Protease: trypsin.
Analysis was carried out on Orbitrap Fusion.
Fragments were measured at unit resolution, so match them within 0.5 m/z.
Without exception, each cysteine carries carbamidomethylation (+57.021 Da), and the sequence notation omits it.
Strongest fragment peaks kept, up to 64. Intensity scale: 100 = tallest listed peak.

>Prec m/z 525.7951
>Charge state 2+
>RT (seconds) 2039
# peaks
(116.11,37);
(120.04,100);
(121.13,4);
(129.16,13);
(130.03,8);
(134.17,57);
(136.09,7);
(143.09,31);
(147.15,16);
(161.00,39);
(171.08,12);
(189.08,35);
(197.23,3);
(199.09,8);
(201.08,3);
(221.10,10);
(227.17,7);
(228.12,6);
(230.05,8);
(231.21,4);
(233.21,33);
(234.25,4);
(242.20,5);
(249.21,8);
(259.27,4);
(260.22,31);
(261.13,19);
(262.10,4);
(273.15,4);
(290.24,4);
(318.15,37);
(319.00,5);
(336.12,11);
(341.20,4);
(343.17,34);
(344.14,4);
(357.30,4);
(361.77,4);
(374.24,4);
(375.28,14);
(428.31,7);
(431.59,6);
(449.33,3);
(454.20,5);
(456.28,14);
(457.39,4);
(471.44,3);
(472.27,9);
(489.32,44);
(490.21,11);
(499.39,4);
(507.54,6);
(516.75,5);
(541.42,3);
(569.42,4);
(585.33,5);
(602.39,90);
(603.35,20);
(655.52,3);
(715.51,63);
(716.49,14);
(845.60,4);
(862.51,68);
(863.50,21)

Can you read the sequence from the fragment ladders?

From precursor m/z 525.7951 and charge 2+, the neutral mass comes to 1049.576 Da.

y series, C-terminal residue first, counted from water plus a proton (19.018):
y1 147.15: +128.13 = K/Q
y2 260.22: +113.07 = L/I
y3 375.28: +115.06 = D
y4 489.32: +114.04 = N
y5 602.39: +113.07 = L/I
y6 715.51: +113.12 = L/I
y7 862.51: +147.00 = F
Whole peptide (MH+) minus the last y ion: 188.07 = a gap that could be G + M, or S + T

Take a proton (1.007) as the start and read the b series from the N-terminus:
b2 189.08: +188.07 = a gap that could be G + M, or S + T
b3 336.12: +147.04 = F
b4 449.33: +113.21 = L/I

From these steps alone: [188.07 Da]FLLNDL(K/Q). Any L could be I.

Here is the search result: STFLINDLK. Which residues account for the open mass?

ST accounts for the 188.07 gap (calc. 188.080).
The peptide's calculated mass is 1049.576 Da.

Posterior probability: 0.99
Fragment assignments: 120.04 (F immonium), 602.39 (y5), 862.51 (y7), 715.51 (y6), 489.32 (y4), 161.00 (a2), 318.15 (b3-H2O), 189.08 (b2), 260.22 (y2), 863.50 (y7 iso1), 603.35 (y5 iso1), 147.15 (y1), 716.49 (y6 iso1), 375.28 (y3), 129.16 (y1-H2O), 171.08 (b2-H2O), 336.12 (b3), 490.21 (y4 iso1), 472.27 (y4-NH3), 585.33 (y5-NH3), 242.20 (y2-H2O), 845.60 (y7-NH3), 357.30 (y3-H2O), 449.33 (b4)